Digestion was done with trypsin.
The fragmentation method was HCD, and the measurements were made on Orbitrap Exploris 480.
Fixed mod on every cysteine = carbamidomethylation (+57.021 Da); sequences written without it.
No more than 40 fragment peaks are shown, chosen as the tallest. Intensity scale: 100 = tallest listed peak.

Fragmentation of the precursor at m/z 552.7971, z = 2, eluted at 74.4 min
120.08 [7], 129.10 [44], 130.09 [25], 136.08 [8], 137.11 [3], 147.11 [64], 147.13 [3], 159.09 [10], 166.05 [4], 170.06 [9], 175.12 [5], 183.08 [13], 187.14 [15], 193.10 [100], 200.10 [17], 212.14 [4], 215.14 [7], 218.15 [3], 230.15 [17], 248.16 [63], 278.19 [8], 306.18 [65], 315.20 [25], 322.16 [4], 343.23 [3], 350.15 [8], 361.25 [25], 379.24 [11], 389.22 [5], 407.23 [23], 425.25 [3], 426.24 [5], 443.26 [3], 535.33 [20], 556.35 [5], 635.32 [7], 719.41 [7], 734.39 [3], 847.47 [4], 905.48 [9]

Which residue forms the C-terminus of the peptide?
K (lysine).

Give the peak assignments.
129.10: y1-H2O; 130.09: y1-NH3; 136.08: immonium Y; 147.11: y1; 159.09: immonium W; 183.08: b2-NH3; 200.10: b2; 218.15: y2; 315.20: y3; 425.25: y4-H2O; 426.24: y4-NH3; 443.26: y4; 556.35: y5; 719.41: y6; 905.48: y7

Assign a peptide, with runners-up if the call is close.
- AQWYLQPAK: 0.99

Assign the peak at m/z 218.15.
The peak at m/z 218.15 is the ion y2, which here means the last 2 residues (AK), charge 1+.